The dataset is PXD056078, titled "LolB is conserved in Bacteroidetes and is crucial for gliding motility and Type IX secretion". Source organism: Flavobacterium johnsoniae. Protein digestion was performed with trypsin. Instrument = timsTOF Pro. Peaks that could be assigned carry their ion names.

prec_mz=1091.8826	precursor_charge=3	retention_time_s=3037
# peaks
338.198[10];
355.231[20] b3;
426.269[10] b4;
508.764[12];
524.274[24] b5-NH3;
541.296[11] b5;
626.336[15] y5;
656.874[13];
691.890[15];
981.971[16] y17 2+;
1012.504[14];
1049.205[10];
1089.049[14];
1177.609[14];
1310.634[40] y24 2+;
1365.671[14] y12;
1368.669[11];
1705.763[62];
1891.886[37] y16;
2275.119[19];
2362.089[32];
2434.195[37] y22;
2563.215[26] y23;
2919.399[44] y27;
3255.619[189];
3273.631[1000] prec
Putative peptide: QLIADLGEASTLVAWPNETSYTSTVEHVNK (prob. 0.90)
Modified residues: none; Chemical formula: C144H225N37O50; Precursor error: +1.8 ppm; Explained intensity: 76%; Backbone bonds with an ion: 10 of 29; From protein: Starch-binding associating with outer membrane (SAMN05444388_103165, A0A1M5KPU8); Protein positions: 191-220; Taxon: Flavobacterium johnsoniae; Precursor neutral mass: 3272.626 Da; Order not fixed by the main ion series: Q1-I3, A9-V13, W15-E18, T19-V25, E26-K30